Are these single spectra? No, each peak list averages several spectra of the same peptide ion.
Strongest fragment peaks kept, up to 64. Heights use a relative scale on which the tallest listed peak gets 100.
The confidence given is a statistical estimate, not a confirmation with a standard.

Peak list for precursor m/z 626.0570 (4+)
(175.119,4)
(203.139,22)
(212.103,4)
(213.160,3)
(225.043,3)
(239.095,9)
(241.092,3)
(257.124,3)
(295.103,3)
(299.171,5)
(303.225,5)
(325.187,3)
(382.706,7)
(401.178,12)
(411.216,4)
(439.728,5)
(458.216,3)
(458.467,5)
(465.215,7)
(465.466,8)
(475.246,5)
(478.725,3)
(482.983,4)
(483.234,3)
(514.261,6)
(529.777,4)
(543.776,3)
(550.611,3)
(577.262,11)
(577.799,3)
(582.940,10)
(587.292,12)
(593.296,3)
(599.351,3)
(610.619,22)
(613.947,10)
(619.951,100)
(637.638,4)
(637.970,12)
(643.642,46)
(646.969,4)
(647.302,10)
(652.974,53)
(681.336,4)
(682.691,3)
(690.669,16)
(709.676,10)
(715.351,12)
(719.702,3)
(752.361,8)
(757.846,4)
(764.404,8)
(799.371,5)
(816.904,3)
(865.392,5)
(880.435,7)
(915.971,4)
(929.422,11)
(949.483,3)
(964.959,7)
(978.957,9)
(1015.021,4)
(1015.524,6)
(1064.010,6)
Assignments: 203.139 y_2; 401.178 b_3; 514.261 b_4; 764.404 b_6; 382.706 b_6(2+); 411.216 b_7(2+); 439.728 b_8(2+); 949.483 b_9; 475.246 b_9(2+); 929.422 y_17-NH3(2+)
Possible sequences:
#1 REDLLHGGAH(+79.97)KT(+79.97)NQVLGQALLA [fairly high, 90%]
Modified residues: phosphorylation on H10 and phosphorylation on T12; Monoisotopic mass: 2500.1989 Da; Share of listed intensity explained: 14%; Cleavages seen: 7 of 21; Taxon: Escherichia coli; Order not shown by the fragments: R1-D3, L5-H6, H10-L20, L21-A22

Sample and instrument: Source species: Escherichia coli. Precursor fragmentation: HCD.